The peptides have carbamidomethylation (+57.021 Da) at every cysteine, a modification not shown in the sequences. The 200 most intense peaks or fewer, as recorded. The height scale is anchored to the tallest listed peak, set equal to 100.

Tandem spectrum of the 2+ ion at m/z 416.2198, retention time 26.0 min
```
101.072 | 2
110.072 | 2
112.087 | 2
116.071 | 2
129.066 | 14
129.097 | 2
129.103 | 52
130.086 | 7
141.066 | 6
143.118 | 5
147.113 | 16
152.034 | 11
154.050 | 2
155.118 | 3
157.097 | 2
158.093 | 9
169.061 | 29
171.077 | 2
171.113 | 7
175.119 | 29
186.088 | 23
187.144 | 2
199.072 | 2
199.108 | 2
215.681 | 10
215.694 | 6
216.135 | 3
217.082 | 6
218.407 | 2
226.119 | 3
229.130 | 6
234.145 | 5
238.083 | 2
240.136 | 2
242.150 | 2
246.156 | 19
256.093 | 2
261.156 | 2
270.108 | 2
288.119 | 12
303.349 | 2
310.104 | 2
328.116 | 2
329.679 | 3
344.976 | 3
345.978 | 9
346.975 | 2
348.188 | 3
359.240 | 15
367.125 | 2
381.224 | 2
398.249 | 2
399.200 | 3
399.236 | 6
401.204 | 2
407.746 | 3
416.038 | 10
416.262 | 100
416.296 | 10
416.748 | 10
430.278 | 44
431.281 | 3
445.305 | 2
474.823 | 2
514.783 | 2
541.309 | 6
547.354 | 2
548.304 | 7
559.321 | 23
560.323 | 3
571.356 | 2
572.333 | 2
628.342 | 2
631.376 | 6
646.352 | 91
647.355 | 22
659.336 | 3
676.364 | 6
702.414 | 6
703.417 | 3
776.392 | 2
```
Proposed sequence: GQSEAIAR
Probability correct: 99%
Modifications: none
Molecular formula: C33H58N12O13
Error: +0.5 ppm
Explained intensity: 48%
Protein match: Acetyl-coenzyme A carboxylase carboxyl transferase subunit alpha (accA, B9L7W0)
Protein positions: 165-172
Observed mass: 830.425 Da
Annotated peaks:
- y6, 646.352
- y4, 430.278
- y1, 175.119
- b2-NH3, 169.061
- y5, 559.321
- b2, 186.088
- y6 isotope, 647.355
- y2, 246.156
- y3, 359.240
- internal-SEA, 288.119
- a2, 158.093
- y2-NH3, 229.130
- internal-SE, 217.082
- y5-H2O, 541.309
- y5 isotope, 560.323
- y4 isotope, 431.281
- immonium Q, 101.072
- internal-SEAI, 401.204
- y6-H2O, 628.342
- internal-SE-H2O, 199.072
- immonium R-NH3, 112.087
- internal-SEA-H2O, 270.108
- b3-NH3, 256.093

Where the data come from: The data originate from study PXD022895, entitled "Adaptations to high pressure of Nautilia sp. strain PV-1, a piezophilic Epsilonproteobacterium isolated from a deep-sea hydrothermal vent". Sample origin: Nautilia sp. PV-1. Sample conditions: strain: PV-1; material: cells; genome: NZ_CP026530. The protein sample was treated with trypsin for digestion. MS used: Q Exactive HF.